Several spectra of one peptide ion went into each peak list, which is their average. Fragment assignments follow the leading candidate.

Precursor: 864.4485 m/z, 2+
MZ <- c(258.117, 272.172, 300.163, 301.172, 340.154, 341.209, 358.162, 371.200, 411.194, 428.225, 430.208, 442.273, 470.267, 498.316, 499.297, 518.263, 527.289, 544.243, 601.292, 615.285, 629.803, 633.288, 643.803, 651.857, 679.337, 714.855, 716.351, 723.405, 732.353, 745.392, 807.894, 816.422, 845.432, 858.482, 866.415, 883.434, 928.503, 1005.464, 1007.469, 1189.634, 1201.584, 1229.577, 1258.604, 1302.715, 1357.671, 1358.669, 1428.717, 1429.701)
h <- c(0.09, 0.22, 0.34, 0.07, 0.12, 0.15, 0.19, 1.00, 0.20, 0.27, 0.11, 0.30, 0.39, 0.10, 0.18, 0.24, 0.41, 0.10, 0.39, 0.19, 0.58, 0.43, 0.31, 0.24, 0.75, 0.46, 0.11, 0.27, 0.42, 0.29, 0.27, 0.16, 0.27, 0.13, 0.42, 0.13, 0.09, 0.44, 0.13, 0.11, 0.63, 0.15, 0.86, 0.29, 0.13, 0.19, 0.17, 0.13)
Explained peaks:
258.117,int WA
272.172,a2
300.163,b2
301.172,b2 13C
371.200,b3
442.273,a4
470.267,b4
499.297,a5
518.263,y5
527.289,b5
601.292,y11^2+
615.285,y6-H2O
629.803,y12^2+
633.288,y6
679.337,y13^2+
714.855,y14^2+
723.405,b7
732.353,y7
807.894,y15^2+
845.432,y8
883.434,b8
1005.464,y9
1201.584,y11
1258.604,y12
1357.671,y13
1358.669,y13 13C
1428.717,y14
1429.701,y14 13C
ID: IWAVGPVC(cam)LVDSNAAR
Chance of being right: 99%
Other possibilities: none found
Modified residues: carbamidomethylation on C8
Elemental formula: C76H122N22O22S
Share of listed intensity explained: 73%
Order not shown by the fragments: P6-V7, S12-R16

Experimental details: The material is from Zea mays. Fragmented by CID.